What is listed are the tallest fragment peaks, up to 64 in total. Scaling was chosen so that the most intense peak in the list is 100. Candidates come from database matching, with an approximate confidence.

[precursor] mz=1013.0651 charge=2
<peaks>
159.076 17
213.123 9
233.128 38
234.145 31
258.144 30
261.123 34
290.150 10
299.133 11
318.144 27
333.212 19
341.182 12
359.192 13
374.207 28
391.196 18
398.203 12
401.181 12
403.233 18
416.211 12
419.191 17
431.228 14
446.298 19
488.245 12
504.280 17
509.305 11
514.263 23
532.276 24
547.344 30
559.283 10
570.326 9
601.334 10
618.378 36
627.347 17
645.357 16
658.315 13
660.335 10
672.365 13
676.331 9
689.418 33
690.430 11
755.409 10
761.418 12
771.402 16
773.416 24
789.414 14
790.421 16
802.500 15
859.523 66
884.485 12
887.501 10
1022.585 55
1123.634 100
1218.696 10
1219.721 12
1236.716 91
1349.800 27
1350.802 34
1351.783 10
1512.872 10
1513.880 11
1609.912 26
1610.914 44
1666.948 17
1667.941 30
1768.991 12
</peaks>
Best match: TGVTGPYLLTYGLAATLVSK (secure)
Modified residues: none
Elemental formula: C94H153N21O28
Precursor error: -1.8 ppm
Explained intensity: 74%
Cleavages seen: 17 of 19
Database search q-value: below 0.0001
Protein match: ATP synthase subunit b (MEDL_26226, A0A8S3S1F7)
Residues: 104-123
Protein's organism: Mytilus edulis
Order not shown by the fragments: T1-G2, S19-K20
Peaks accounted for: 159.076 b2; 233.128 int PY-CO; 234.145 y2; 258.144 b3; 261.123 int PY; 318.144 int GPY; 333.212 y3; 341.182 b4-H2O; 359.192 b4; 374.207 int PYL; 398.203 b5-H2O; 416.211 b5; 419.191 int TGPY; 431.228 int GPYL; 446.298 y4; 547.344 y5; 618.378 y6; 658.315 b7-H2O; 676.331 b7; 689.418 y7; 761.418 a8; 771.402 b8-H2O; 789.414 b8; 802.500 y8; 859.523 y9; 884.485 y17^2; 1022.585 y10; 1123.634 y11; 1218.696 y12-H2O; 1236.716 y12; 1349.800 y13; 1350.802 y13 M+1; 1512.872 y14; 1513.880 y14 M+1; 1609.912 y15; 1610.914 y15 M+1; 1666.948 y16; 1667.941 y16 M+1

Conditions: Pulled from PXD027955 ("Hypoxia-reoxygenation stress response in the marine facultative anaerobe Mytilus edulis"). The sample comes from Mytilus edulis. Sample details: material: digestive gland mitochondria; extract: phosphoprotein enrichment; treatment: hypoxia-reoxygenation (10 min anoxia, 15 min reoxygenation). Protease for the digest: trypsin. Spectra from Q Exactive.